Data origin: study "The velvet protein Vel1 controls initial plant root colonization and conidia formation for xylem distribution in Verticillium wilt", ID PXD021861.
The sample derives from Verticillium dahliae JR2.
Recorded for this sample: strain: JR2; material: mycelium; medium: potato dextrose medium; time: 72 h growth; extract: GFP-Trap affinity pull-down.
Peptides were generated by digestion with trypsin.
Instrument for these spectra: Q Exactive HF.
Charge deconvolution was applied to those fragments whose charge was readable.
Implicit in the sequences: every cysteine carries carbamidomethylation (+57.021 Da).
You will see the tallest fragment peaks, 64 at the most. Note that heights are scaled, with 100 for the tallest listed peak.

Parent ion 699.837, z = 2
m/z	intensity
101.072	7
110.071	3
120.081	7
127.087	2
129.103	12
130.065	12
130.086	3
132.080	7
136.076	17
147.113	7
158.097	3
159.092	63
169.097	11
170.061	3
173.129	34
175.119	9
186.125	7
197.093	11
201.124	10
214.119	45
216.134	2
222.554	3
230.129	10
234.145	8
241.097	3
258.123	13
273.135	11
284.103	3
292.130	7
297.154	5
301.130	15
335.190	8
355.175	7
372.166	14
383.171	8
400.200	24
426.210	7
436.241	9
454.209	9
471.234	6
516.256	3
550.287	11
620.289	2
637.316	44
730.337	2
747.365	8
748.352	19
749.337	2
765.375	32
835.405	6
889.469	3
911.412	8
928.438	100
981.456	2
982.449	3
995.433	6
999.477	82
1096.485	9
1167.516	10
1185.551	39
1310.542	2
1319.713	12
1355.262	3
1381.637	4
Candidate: VNWAYQSNTTSK
P(correct): 0.99
Modifications: none
Theoretical neutral mass: 1397.6575 Da
Intensity explained: 77%
Bonds covered: 10 of 11
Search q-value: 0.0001
Organism: Verticillium dahliae
Precursor neutral mass: 1397.659 Da
Explained peaks: 101.072 is Q immonium, 129.103 is y1-H2O, 130.086 is y1-NH3, 136.076 is Y immonium, 147.113 is y1, 159.092 is W immonium, 186.125 is a2, 197.093 is b2-NH3, 214.119 is b2, 216.134 is y2-H2O, 230.129 is int. WA-CO, 234.145 is y2, 258.123 is int. WA, 273.135 is int. NW-CO, 292.130 is int. YQ, 301.130 is int. NW, 335.190 is y3, 372.166 is int. NWA, 383.171 is b3-NH3, 400.200 is b3, 436.241 is y4, 454.209 is b4-NH3, 471.234 is b4, 550.287 is y5, 620.289 is y6-NH3, 637.316 is y6, 747.365 is y7-H2O, 748.352 is y7-NH3, 765.375 is y7, 911.412 is y8-NH3, 928.438 is y8, 981.456 is y9-H2O, 982.449 is y9-NH3, 999.477 is y9, 1185.551 is y10